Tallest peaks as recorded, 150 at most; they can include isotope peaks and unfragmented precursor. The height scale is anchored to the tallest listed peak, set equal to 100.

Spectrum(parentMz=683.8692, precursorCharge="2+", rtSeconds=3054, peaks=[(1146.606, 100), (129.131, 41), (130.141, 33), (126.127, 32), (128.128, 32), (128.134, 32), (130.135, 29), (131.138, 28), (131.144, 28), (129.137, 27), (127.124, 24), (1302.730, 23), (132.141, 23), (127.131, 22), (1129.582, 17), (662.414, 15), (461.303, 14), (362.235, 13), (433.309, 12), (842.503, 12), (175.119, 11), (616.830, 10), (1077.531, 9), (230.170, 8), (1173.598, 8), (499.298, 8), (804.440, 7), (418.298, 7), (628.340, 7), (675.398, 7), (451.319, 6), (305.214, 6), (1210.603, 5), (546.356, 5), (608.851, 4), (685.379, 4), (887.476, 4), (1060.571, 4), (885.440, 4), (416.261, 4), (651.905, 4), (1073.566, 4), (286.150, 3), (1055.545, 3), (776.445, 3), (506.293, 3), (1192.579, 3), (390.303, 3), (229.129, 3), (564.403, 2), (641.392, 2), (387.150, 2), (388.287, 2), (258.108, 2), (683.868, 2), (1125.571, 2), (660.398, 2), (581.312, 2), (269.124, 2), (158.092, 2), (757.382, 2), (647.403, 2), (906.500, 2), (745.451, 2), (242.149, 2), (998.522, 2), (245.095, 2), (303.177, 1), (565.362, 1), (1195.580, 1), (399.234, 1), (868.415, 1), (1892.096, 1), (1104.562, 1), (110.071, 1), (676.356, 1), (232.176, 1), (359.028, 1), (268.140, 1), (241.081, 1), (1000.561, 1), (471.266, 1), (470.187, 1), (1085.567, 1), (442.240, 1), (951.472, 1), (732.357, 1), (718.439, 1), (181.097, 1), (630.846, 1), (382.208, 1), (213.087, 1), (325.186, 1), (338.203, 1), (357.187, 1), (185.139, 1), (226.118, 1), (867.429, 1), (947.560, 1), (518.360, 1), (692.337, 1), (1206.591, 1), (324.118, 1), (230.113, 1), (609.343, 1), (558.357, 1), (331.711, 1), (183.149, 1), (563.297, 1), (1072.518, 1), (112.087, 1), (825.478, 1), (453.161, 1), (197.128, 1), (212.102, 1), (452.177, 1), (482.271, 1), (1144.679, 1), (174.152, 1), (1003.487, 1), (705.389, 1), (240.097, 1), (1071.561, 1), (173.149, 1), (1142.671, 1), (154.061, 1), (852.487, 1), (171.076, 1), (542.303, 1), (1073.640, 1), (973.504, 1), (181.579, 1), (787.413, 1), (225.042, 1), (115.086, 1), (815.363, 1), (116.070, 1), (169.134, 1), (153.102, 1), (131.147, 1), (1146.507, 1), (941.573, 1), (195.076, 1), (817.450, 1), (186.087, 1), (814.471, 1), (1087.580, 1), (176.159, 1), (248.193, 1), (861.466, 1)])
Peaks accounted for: 112.087 = R-NH3 immonium; 126.127 = reporter; 127.124 = reporter; 127.131 = reporter; 128.128 = reporter; 128.134 = reporter; 129.131 = reporter; 129.137 = reporter; 130.135 = reporter; 130.141 = reporter; 131.138 = reporter; 131.144 = reporter; 131.147 = reporter; 132.141 = reporter; 158.092 = y1-NH3; 175.119 = y1; 286.150 = y2-NH3; 303.177 = y2; 305.214 = cleaved tag; 390.303 = a1; 399.234 = y3-NH3; 416.261 = y3; 418.298 = b1; 499.298 = y4-CH4SO; 518.360 = a2; 546.356 = b2; 563.297 = y4; 628.340 = y5-CH4SO; 647.403 = a3; 675.398 = b3; 683.868 = precursor++; 692.337 = y5; 757.382 = y6-CH4SO; 776.445 = a4; 787.413 = b4-NH3; 804.440 = b4; 885.440 = y7-CH4SO; 887.476 = b5-CH4SO; 951.472 = b5; 1000.561 = b6-CH4SO
Putative peptide: [TMTpro]-LQEEM[Oxidation]LQR, probability 0.90
PTMs: a TMTpro tag on the N-terminus and oxidation on M5 | Chemical formula: C51[13C]7H100N14[15N]2O19S | Theoretical neutral mass: 1365.7247 Da | Error: -0.6 ppm | Intensity explained: 55% | Backbone bonds with an ion: 7 of 7 | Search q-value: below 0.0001 | Protein match: Vimentin (Vim, P20152) | Species: Mus musculus | Observed mass: 1365.724 Da

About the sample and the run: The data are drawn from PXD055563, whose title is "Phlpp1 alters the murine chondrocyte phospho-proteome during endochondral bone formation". Organism(s): Mus musculus. Sample conditions: material: chondrocytes; extract: total protein (unenriched); fraction: 09. Proteolytic enzyme: trypsin. Acquisition was done on Orbitrap Fusion Lumos.